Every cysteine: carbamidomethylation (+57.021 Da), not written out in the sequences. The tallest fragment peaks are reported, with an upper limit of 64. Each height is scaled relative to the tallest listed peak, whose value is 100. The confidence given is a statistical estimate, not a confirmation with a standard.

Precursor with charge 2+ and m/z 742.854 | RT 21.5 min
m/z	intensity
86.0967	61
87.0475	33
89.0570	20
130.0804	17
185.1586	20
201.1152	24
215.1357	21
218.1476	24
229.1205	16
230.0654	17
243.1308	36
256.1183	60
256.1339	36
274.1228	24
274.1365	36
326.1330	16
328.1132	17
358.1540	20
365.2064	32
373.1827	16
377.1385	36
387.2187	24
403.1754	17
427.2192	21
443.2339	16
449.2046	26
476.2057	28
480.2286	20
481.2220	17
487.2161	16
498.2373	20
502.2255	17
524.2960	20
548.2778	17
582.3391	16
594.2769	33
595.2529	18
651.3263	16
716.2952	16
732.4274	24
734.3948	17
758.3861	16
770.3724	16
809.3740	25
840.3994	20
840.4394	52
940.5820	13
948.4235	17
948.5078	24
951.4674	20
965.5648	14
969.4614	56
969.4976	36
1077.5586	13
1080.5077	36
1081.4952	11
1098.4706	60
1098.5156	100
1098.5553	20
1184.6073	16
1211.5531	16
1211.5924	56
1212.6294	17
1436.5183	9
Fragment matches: y2 at 218.1476, y5 at 594.2769, y7 at 840.4394, y8 at 969.4614, y9 at 1098.5156, y10 at 1211.5924, b3 at 274.1365, b4 at 387.2187, y8-H2O at 951.4674, y9-H2O at 1080.5077, y9-NH3 at 1081.4952, b3-H2O at 256.1339, imm L/I at 86.0967
Best candidate: SSVIEEVFNDFAK
How sure: 0.98
Theoretical neutral mass: 1483.7195 Da
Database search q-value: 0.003
Neutral mass: 1483.693 Da
Termini: one end was not made by the enzyme

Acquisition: Sample details: organism: Helicobacter pylori. Protease for the digest: trypsin.